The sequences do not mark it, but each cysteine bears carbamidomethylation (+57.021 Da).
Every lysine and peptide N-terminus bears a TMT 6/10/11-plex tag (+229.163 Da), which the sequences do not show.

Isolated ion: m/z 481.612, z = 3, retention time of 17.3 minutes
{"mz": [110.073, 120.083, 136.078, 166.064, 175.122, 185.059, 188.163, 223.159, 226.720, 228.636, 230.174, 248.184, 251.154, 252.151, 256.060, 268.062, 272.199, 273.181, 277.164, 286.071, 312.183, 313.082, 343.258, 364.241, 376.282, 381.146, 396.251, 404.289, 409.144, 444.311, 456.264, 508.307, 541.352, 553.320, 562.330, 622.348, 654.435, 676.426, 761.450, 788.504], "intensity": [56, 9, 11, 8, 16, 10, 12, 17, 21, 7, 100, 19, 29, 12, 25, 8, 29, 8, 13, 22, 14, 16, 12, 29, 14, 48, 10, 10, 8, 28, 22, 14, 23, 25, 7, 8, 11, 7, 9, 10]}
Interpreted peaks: y(1) +R 175.122 | y(4) +PSP 456.264 | y(4)++ 228.636 | y(5) +P 553.320 | y(5)++ 277.164 | b(1) +L 343.258 | b(2) +T 444.311 | b(5) +PYG 761.450 | immonium Y 136.078 | cleaved tag 230.174
Assignment: LTPYGEPPSPR, confident
Formula: C63[13C]4H104N15[15N]O19; Bond coverage: 6 of 10; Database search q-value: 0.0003; Precursor neutral mass: 1441.814 Da

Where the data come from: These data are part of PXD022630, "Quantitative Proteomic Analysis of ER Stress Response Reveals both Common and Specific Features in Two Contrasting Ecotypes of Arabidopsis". Sample from Arabidopsis thaliana. The sample: material: whole seedlings. Proteolysis was carried out with trypsin. MS instrument: Q Exactive | fragmentation: HCD.